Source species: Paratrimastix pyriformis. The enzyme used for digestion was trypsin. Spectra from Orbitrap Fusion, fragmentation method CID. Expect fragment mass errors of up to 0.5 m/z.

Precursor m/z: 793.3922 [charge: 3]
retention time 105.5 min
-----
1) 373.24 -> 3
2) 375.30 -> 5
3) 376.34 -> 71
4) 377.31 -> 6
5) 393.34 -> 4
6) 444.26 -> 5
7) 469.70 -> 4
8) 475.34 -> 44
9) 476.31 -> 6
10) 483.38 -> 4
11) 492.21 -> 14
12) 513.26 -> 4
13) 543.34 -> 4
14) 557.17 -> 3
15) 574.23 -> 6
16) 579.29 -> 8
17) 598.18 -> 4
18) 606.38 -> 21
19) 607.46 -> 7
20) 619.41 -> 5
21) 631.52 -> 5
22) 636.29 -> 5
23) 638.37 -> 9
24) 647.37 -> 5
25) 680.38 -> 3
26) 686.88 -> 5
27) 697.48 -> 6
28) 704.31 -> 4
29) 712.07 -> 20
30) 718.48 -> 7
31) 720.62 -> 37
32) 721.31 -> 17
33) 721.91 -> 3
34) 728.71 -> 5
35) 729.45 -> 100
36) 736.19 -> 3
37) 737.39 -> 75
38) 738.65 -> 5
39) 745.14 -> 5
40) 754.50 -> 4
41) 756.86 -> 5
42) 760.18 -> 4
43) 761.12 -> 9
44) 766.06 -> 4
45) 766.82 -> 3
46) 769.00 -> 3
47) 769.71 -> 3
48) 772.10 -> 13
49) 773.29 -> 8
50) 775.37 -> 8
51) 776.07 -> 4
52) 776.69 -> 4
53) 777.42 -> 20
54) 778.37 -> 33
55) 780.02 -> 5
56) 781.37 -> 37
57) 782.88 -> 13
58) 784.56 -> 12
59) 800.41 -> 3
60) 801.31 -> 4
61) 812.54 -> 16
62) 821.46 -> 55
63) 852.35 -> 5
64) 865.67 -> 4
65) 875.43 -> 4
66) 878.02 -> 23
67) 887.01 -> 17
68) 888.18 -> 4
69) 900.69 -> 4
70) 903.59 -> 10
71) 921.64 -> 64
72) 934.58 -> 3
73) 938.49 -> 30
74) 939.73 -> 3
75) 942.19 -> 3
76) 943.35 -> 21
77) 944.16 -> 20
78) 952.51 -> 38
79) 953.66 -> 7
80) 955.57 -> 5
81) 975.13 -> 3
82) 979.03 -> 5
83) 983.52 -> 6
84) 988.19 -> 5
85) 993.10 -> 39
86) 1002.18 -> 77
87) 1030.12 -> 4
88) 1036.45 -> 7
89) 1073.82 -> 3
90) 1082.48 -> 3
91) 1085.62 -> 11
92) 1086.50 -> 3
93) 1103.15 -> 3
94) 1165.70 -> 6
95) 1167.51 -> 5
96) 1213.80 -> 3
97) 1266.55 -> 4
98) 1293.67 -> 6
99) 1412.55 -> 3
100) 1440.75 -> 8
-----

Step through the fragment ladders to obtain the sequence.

The neutral mass of the precursor (m/z 793.3922, 3+) is 2377.155 Da.

y fragments, read from the C-terminus, starting with one water and one proton (19.018):
y1 376.34: +357.32 = K(+229.16)
y2 475.34: +99.00 = V
y3 606.38: +131.04 = M
y5 778.37: +171.99 = a gap that could be A + T, or D + G
y6 938.49: +160.12 = C(+57.02)
y7 1085.62: +147.13 = F
Last y -> MH+ (whole peptide): 1292.54 = a gap that this step does not resolve

The b ions, taken from the N-terminus, build up from a proton (1.007):
b1 393.34: +392.33 = Y with the terminal +229.16
b2 492.21: +98.87 = V
b3 579.29: +87.08 = S
b4 636.29: +57.00 = G
b5 737.39: +101.10 = T
b7 921.64: +184.25 = a gap that could be A + L/I, or P + S
b9 1165.70: +244.06 = a gap that could be D + E, or F + P, or L/I + M, or M(+15.99) + P
b10 1293.67: +127.97 = Q
b11 1440.75: +147.08 = F

So far the sequence reads [+229.1629]-YVSGT[184.25 Da][244.06 Da]QFC[+57.0215][171.99 Da]MVK[+229.1629], with masses in place of the unread parts.

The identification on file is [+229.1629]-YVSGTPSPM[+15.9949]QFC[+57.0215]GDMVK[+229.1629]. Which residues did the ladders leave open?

Gap 184.25 -> PS (184.085)
Gap 244.06 -> PM[+15.9949] (244.088)
Gap 171.99 -> GD (172.048)
The whole peptide comes to 2377.152 Da, against 2377.155 measured.

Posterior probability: 99%
Labelled peaks:
- 729.45: y10++
- 1002.18: b16++
- 737.39: b5
- 376.34: y1
- 921.64: b7
- 821.46: y12++
- 475.34: y2
- 993.10: b16-H2O++ or y16++
- 952.51: b15++
- 720.62: b11++ or y10-H2O++
- 778.37: y5
- 938.49: y6
- 878.02: b14-H2O++
- 606.38: y3
- 712.07: b11-H2O++
- 887.01: b14++
- 812.54: y12-H2O++
- 492.21: b2
- 1085.62: y7
- 903.59: b7-H2O
- 638.37: b10-H2O++
- 579.29: b3
- 1440.75: b11
- 1165.70: b9
- 377.31: y1 isotope
- 1293.67: b10
- 476.31: y2 isotope
- 636.29: b4
- 393.34: b1
- 1086.50: y7 isotope